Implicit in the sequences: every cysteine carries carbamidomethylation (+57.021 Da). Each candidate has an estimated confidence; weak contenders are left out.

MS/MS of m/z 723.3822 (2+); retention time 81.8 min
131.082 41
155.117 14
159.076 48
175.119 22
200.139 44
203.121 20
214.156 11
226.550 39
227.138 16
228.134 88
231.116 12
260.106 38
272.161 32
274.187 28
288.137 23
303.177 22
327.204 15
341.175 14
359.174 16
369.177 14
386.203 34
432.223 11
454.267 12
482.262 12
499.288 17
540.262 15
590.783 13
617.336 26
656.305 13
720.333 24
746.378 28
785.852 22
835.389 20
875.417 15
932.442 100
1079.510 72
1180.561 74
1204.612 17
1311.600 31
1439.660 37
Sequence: QLGTLGMAWVDVR
Confidence: 0.90
Molecular formula: C64H104N18O18S | Calculated monoisotopic mass: 1444.7497 Da | Precursor error: +0.1 ppm | Intensity explained: 7% | Bonds covered: 3 of 12 | Precursor neutral mass: 1444.750 Da | Stretches of unproven order: Q1-L2, G3-D11
Peak assignments:
| m/z | ion |
|---|---|
| 175.119 | y1 |
| 214.156 | a2 |
| 274.187 | y2 |
| 1204.612 | y11 |
Looks chimeric with: SALNIVMGAMTFGEEGKEGAR, charge 3, m/z 723.35; its peaks: b2 159.076, b3 272.161, y3 303.177, b4 386.203, y4 432.223, b5 499.288, y6 617.336, y7 746.378, y8 875.417, y9 932.442, y10 1079.510, y11 1180.561, y12 1311.600, y14 1439.660

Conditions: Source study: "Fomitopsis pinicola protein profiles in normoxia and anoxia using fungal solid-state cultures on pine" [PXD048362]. organism=Fomitopsis pinicola. Digestion: trypsin. Acquisition instrument: Orbitrap Exploris 480.